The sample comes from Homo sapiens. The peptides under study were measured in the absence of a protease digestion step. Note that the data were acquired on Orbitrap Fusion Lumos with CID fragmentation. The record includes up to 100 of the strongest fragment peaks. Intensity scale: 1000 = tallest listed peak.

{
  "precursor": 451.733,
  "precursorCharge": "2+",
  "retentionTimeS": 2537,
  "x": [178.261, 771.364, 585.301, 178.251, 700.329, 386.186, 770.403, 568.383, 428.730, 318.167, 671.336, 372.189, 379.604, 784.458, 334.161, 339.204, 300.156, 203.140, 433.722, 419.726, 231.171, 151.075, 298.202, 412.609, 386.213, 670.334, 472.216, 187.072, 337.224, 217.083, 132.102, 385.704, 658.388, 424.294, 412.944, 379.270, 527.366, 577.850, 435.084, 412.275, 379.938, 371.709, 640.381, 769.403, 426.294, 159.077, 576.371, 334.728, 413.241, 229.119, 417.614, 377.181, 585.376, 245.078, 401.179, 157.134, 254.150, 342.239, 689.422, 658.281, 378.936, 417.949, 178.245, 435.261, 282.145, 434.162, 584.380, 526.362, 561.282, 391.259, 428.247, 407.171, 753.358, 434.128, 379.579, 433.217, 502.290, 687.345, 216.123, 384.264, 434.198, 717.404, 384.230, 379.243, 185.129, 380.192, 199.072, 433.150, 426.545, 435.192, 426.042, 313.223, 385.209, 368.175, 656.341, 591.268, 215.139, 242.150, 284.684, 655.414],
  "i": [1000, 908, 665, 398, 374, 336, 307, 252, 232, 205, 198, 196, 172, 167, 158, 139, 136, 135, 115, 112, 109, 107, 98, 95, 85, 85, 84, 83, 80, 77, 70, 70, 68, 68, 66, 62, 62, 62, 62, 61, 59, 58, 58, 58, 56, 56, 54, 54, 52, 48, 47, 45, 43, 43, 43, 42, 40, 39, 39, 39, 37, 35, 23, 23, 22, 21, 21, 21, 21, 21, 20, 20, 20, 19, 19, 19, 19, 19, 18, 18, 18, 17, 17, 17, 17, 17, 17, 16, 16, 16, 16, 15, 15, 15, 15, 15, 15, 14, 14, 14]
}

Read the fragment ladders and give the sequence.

The 2+ precursor at m/z 451.733 corresponds to a neutral mass of 901.451 Da.

y ladder as read from the C-terminus, with water plus a proton (19.018) as the base:
y1 132.102: +113.084 = L/I
y2 203.140: +71.038 = A
y3 318.167: +115.027 = D
y5 502.290: +184.123 = a gap, perhaps A + L/I
y6 658.388: +156.098 = R
MH+ exceeds the last y ion by 244.07, corresponding to a gap, perhaps D + E, or M(+15.99) + P

b ions in order from the N-terminus, measured from a proton (1.007):
b2 245.078: +244.071 = a gap, perhaps D + E, or M(+15.99) + P
b3 401.179: +156.101 = R
b4 472.216: +71.037 = A
b5 585.301: +113.085 = L/I
b6 700.329: +115.028 = D
b7 771.364: +71.035 = A
How far from the last b ion to MH+ minus water? 113.08 = L/I

From these steps alone: [gap 244.071]RALDAL. Read L as L or I.

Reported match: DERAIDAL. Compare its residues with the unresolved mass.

244.071 Da is DE, whose residues add up to 244.070.
The peptide's calculated mass is 901.451 Da.

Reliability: very high
Assigned peaks: 132.10 -> y1, 185.13 -> y2-H2O, 203.14 -> y2, 217.08 -> a2, 245.08 -> b2, 300.16 -> y3-H2O, 318.17 -> y3, 377.18 -> b7-H2O²⁺, 385.70 -> y7-NH3²⁺, 386.19 -> b7²⁺, 401.18 -> b3, 413.24 -> y4-H2O, 472.22 -> b4, 502.29 -> y5, 585.30 -> b5, 640.38 -> y6-H2O, 658.39 -> y6, 700.33 -> b6, 753.36 -> b7-H2O, 770.40 -> y7-NH3, 771.36 -> b7
Probably co-isolated: KLAAAISEV/2 at m/z 451.27, with 313.22 -> b3, 334.16 -> y3, 384.26 -> b4, 568.38 -> b6, 655.41 -> b7, 784.46 -> b8